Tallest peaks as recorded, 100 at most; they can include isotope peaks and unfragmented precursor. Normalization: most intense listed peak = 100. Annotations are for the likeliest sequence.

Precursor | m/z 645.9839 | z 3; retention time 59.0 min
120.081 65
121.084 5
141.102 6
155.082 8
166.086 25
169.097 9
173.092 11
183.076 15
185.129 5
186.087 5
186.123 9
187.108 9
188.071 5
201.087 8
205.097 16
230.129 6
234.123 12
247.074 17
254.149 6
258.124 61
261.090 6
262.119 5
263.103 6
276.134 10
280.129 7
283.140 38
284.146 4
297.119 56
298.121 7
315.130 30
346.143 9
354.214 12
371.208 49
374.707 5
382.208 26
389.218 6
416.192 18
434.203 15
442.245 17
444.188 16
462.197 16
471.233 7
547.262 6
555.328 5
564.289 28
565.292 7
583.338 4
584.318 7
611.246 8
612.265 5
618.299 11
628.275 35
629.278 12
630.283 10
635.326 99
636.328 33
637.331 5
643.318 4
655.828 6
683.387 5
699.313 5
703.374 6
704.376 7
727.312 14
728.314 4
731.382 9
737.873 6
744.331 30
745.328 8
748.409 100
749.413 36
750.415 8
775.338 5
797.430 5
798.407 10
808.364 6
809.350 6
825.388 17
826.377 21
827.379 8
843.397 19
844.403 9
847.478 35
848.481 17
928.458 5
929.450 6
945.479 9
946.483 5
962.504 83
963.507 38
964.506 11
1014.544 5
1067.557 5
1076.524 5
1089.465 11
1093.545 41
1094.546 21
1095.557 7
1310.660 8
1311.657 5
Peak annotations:
166.086	y1
280.129	y2
564.289	y4
635.326	y5
748.409	y6
374.707	y6^2
847.478	y7
962.504	y8
1093.545	y9
737.873	y13^2
201.087	b2
315.130	b3
462.197	b4
744.331	b7
843.397	b8
1089.465	b10
262.119	y2-H2O
263.103	y2-NH3
547.262	y4-NH3
618.299	y5-NH3
731.382	y6-NH3
945.479	y8-NH3
1076.524	y9-NH3
183.076	b2-H2O
297.119	b3-H2O
444.188	b4-H2O
825.388	b8-H2O
826.377	b8-NH3
173.092	a2
434.203	a4
141.102	int(PA-CO)
169.097	int(PA)
185.129	int(IA)
186.087	int(AN)
247.074	int(MD)
283.140	int(PAN)
346.143	int(VMD)
382.208	int(PANV)
416.192	int(ANVM)
628.275	int(PANVMD)
120.081	immonium F
121.084	immonium F M+1
284.146	int(PAN) M+1
298.121	b3-H2O M+1
565.292	y4 M+1
629.278	int(PANVMD) M+1
630.283	int(PANVMD) M+2
636.328	y5 M+1
637.331	y5 M+2
745.328	b7 M+1
749.413	y6 M+1
750.415	y6 M+2
827.379	b8-NH3 M+1
844.403	b8 M+1
848.481	y7 M+1
946.483	y8-NH3 M+1
963.507	y8 M+1
964.506	y8 M+2
1094.546	y9 M+1
1095.557	y9 M+2
Suggested sequence: EANFPANVMDVIARQNF
Certainty: very strong
Close rivals: n/a
Elemental formula: C85H130N24O26S; Monoisotopic mass: 1934.9309 Da; Error: -0.5 ppm; Explained intensity: 76%; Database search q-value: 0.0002; Protein: Probable ATP-dependent RNA helicase DDX5 (DDX5, P17844); Organism: Homo sapiens

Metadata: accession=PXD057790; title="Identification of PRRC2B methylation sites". The sample originates from Homo sapiens. The study asks whether arginines in the RG-rich regions of the human RNA-binding protein PRRC2B are methylated. HA-tagged PRRC2B was immunoprecipitated from transfected HEK 293T cells, digested with chymotrypsin and analysed by LC-MS/MS to map methylated arginines. The sample: strain: HEK 293T; extract: chymotrypsin digest. The proteins had been digested by chymotrypsin. MS instrument: Q Exactive | fragmentation: HCD.